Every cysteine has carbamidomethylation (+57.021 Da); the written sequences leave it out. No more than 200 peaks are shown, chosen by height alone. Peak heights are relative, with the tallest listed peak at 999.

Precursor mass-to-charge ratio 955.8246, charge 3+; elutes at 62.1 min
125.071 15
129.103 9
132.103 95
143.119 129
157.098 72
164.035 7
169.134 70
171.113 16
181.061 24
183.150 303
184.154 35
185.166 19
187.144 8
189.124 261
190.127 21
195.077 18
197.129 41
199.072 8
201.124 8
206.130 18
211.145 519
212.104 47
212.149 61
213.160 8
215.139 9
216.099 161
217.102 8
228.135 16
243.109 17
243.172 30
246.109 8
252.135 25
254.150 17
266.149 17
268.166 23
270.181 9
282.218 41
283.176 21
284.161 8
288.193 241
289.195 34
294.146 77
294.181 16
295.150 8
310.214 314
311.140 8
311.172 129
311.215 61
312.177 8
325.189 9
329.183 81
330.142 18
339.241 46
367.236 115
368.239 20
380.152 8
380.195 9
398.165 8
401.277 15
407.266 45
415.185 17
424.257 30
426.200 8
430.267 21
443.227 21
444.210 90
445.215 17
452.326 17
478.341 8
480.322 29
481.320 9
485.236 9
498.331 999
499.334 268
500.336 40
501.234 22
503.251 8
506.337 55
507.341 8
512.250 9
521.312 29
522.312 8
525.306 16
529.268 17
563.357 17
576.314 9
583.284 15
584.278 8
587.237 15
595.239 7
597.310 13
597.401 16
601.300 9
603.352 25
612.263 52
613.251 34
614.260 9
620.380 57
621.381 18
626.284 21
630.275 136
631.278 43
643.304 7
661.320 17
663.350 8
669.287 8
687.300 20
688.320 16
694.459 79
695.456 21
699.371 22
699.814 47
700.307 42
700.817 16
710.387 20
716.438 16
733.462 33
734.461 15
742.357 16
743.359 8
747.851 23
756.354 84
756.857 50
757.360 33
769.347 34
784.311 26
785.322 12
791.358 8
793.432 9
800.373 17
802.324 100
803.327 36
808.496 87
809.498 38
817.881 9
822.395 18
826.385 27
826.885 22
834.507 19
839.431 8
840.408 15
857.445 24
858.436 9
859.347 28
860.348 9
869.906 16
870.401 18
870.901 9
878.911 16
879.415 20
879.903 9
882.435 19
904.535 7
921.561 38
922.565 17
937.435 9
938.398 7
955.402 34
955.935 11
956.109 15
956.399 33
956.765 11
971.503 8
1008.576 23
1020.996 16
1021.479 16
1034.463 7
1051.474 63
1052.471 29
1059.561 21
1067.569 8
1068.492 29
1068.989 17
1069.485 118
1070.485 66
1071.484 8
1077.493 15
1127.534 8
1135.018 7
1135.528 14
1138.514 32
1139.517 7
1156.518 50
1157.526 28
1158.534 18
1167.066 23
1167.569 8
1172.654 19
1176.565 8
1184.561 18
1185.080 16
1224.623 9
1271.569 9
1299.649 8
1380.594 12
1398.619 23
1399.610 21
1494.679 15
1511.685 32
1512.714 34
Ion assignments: {"132.103": "y1", "189.124": "y2", "288.193": "y3", "401.277": "y4", "498.331": "y5", "597.401": "y6", "694.459": "y7", "808.496": "y8", "216.099": "b2", "329.183": "b3", "444.210": "b4", "501.234": "b5", "630.275": "b6", "687.300": "b7", "802.324": "b8", "859.347": "b9", "1069.485": "b11", "1156.518": "b12", "1398.619": "b14", "171.113": "y2-H2O", "270.181": "y3-H2O", "199.072": "b2-NH3", "311.172": "b3-H2O", "426.200": "b4-H2O", "612.263": "b6-H2O", "613.251": "b6-NH3", "669.287": "b7-H2O", "784.311": "b8-H2O", "938.398": "b10-H2O", "1051.474": "b11-H2O", "1138.514": "b12-H2O", "1494.679": "b15-NH3", "129.103": "internal VG-CO", "157.098": "internal VG", "169.134": "internal PV-CO", "183.150": "internal PL-CO", "185.166": "internal LV-CO", "187.144": "internal TI-CO", "197.129": "internal PV", "201.124": "internal LS", "211.145": "internal PL", "212.104": "internal NP", "213.160": "internal LV", "215.139": "internal TI", "228.135": "internal IN", "243.109": "internal NQ", "246.109": "internal SAS", "268.166": "internal GPL", "294.181": "internal PVP", "310.214": "internal VPL", "325.189": "internal INP", "330.142": "internal SNQ", "367.236": "internal PLVG", "407.266": "internal PVPL", "415.185": "internal LDGE", "424.257": "internal INPV", "443.227": "internal LSNQ", "506.337": "internal PVPLV", "563.357": "internal PVPLVG", "184.154": "internal PL-CO M+1", "190.127": "y2 M+1", "212.149": "internal PL M+1", "217.102": "b2 M+1", "289.195": "y3 M+1", "311.215": "internal VPL M+1", "312.177": "b3-H2O M+1", "368.239": "internal PLVG M+1", "445.215": "b4 M+1", "499.334": "y5 M+1", "500.336": "y5 M+2", "507.341": "internal PVPLV M+1", "631.278": "b6 M+1", "695.456": "y7 M+1", "803.327": "b8 M+1", "809.498": "y8 M+1", "860.348": "b9 M+1", "1052.471": "b11-H2O M+1", "1070.485": "b11 M+1", "1071.484": "b11 M+2", "1139.517": "b12-H2O M+1", "1157.526": "b12 M+1", "1158.534": "b12 M+2"}
Peptide: SQLDGEGDGPLSNQLSASSTINPVPLVGL
Estimated probability: 99%
Close rivals: -
PTMs: none; Elemental formula: C122H201N33O46; Calculated mass: 2864.4403 Da; Share of listed intensity explained: 71%; Bonds covered: 19 of 28; Organism: Homo sapiens; Neutral mass: 2864.452 Da; Stretches of unproven order: S1-Q2, P10-L11, N13-Q14, L15-I21

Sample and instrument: Origin (species): Homo sapiens. For these spectra the fragmentation method was HCD.